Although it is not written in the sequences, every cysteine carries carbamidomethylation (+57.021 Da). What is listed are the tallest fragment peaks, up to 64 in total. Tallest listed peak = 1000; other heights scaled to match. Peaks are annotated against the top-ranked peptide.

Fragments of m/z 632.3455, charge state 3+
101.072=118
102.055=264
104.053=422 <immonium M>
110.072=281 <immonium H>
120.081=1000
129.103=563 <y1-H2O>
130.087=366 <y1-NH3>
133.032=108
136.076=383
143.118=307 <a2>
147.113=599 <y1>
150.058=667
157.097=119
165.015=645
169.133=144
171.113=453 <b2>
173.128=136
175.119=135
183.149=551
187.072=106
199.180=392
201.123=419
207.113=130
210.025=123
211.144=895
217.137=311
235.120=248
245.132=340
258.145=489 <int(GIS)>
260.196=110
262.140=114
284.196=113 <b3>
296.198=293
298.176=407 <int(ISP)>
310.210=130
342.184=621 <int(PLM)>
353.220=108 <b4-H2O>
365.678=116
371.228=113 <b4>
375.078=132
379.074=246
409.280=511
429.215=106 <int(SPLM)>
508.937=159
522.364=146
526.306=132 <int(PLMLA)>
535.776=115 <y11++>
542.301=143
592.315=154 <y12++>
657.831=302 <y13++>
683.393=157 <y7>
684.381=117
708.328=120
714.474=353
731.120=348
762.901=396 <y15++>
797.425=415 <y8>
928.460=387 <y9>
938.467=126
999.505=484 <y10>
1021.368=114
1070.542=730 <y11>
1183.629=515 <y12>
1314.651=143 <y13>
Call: LGISPLMLAAMNGHTAAVK
Confidence in the match: 99%
Elemental formula: C83H143N23O23S2; Monoisotopic mass: 1894.0169 Da; Precursor mass error: -1.2 ppm; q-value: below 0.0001; From protein: Ankyrin repeat domain-containing protein 17 (ANKRD17, O75179); Residues: 1217-1235; Protein's organism: Homo sapiens; Order taken from the database: L1-G2, P5-L6, G13-V18

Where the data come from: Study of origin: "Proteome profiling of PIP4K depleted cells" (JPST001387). The sample was taken from Homo sapiens. The digestion used trypsin. Acquisition instrument: Q Exactive.